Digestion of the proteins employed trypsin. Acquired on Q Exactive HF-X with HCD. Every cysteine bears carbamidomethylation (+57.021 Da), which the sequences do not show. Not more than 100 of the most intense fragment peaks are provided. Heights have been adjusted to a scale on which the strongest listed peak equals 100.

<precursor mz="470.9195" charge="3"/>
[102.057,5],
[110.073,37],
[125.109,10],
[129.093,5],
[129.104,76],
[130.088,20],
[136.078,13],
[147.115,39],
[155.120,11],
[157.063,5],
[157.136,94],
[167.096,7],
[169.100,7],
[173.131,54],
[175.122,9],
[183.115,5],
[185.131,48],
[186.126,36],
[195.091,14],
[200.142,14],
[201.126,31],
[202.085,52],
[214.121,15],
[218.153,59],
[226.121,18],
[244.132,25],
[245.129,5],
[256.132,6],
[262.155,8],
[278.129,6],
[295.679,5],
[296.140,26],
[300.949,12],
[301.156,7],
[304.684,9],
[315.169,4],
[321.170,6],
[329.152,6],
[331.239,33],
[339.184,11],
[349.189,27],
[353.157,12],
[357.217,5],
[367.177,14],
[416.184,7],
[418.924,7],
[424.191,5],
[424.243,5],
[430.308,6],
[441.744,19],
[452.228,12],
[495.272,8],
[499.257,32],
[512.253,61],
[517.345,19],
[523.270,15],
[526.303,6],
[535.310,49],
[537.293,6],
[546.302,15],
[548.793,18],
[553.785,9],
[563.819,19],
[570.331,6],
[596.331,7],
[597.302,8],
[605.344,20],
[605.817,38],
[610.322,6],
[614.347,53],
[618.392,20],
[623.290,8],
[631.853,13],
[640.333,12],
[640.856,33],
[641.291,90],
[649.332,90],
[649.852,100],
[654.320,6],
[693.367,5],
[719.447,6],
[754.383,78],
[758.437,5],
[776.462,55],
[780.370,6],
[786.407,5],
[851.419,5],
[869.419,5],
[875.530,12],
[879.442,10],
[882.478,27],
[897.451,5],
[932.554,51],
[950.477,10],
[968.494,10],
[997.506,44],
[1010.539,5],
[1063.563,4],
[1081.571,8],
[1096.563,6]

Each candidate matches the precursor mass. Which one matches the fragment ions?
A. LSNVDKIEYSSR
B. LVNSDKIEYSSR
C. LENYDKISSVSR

Result: A, LSNVDKIEYSSR. b and y ions matched to peaks: 15 for A, 11 for B and 4 for C.

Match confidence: secure
Fragment ions: 175.12 = y1, 262.16 = y2, 349.19 = y3, 512.25 = y4, 641.29 = y5, 754.38 = y6, 882.48 = y7, 441.74 = y7²⁺, 997.51 = y8, 499.26 = y8²⁺, 548.79 = y9²⁺, 605.82 = y10²⁺, 649.33 = y11²⁺, 201.13 = b2, 315.17 = b3, 245.13 = y2-NH3, 623.29 = y5-H2O, 597.30 = y10-NH3²⁺, 183.12 = b2-H2O, 640.33 = b6-NH3, 523.27 = b9-NH3²⁺, 173.13 = a2, 301.16 = internal SNV, 329.15 = internal NVD, 357.22 = internal DKI, 416.18 = internal SNVD, 102.06 = immonium E, 136.08 = immonium Y
Probable second peptide in the scan: LATGHGVGTTSVIAK, 3+, precursor 471.28. Ions: 147.12 = y1, 185.13 = b2, 218.15 = y2, 331.24 = y3, 430.31 = y4, 517.35 = y5, 618.39 = y6, 776.46 = y8, 875.53 = y9, 932.55 = y10